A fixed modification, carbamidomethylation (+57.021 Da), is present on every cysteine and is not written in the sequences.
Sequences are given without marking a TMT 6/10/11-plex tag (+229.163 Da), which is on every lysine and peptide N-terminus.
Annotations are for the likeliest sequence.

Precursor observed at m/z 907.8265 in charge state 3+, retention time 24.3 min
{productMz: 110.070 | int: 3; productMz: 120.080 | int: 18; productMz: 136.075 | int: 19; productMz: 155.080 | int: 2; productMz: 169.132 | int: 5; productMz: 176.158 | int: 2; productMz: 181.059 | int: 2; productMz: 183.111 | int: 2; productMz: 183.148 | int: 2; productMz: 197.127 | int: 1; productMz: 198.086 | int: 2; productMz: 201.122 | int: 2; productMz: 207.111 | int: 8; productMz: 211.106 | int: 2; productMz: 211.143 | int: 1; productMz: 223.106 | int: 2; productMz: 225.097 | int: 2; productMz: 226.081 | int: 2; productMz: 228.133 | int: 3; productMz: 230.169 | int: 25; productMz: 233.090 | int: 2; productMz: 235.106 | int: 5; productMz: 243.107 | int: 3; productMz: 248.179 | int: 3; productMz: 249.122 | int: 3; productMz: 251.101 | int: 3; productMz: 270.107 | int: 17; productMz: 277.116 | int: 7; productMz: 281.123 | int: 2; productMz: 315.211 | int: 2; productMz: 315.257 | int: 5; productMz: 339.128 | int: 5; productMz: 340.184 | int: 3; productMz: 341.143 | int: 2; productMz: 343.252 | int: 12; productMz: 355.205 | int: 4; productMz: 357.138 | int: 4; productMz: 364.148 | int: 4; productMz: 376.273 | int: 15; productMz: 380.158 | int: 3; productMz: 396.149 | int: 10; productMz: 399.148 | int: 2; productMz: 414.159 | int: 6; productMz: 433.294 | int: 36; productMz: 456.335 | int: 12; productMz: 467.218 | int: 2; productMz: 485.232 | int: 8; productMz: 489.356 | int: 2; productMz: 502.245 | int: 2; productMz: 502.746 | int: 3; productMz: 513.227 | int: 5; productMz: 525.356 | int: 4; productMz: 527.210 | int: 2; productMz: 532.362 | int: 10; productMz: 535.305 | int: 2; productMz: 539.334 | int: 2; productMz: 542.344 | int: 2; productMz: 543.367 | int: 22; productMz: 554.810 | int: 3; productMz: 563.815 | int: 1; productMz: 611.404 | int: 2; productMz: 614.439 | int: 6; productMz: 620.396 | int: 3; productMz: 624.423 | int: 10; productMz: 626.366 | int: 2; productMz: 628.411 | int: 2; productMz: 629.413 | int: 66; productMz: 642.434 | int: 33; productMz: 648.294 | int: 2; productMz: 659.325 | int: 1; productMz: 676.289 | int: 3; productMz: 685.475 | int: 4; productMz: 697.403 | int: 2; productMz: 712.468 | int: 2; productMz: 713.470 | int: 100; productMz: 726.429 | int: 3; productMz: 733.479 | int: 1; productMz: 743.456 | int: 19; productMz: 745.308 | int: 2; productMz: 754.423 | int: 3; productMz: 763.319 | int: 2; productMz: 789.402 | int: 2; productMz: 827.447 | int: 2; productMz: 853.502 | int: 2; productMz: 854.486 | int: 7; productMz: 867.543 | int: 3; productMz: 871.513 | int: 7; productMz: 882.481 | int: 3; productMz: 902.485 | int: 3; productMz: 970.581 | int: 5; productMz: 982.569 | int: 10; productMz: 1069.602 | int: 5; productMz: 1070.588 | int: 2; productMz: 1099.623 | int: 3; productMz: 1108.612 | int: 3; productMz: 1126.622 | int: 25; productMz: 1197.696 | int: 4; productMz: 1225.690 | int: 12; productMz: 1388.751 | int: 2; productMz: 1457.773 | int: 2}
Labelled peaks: y1 +K 376.273 | y2 +G 433.294 | y3 +V 532.362 | y4 +P 629.413 | y4²⁺ 315.211 | y5 +N 743.456 | y6 +Q 871.513 | y7 +V 970.581 | y8 +E 1099.623 | b1 +I 343.252 | b2 +I 456.335 | b3 +S 543.367 | b4 +V 642.434 | b5 +A 713.470 | b7 +PG 867.543 | b8 +D 982.569 | b9 +S 1069.602 | b10 +G 1126.622 | b11 +V 1225.690 | b12 +Y 1388.751 | y4-H2O 611.404 | y5-NH3 726.429 | y6-NH3 854.486 | b3-H2O 525.356 | b4-H2O 624.423 | b10-H2O 1108.612 | b13-H2O 1457.773 | a1 315.257 | a4 614.439 | a5 685.475 | a11 1197.696 | int PG 155.080 | int PV-CO 169.132 | int IS-H2O 183.111 | int PV 197.127 | int IS 201.122 | int SF-CO 207.111 | int YS-CO 223.106 | int VQ 228.133 | int YS-H2O 233.090 | int SF 235.106 | int QN 243.107 | int FE-CO 249.122 | int YS 251.101 | int PGD 270.107 | int FE 277.116 | int APGD 341.143 | int PGDS 357.138 | int SFE 364.148 | int PGDSG 414.159 | int PGDSGV 513.227 | int YSFE 527.210 | imm F 120.080 | imm Y 136.075 | cleaved tag 230.169
Suggested sequence: IISVAPGDSGVYSFEVQNPVGK
Estimated confidence: 99%
Mods: only the fixed ones
Monoisotopic mass: 2720.4791 Da
Precursor mass error: -7.9 ppm
Explained intensity: 84%
Bond coverage: 19 of 21
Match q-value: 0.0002
Observed mass: 2720.458 Da

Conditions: The digest was prepared with trypsin. Precursors were fragmented using HCD.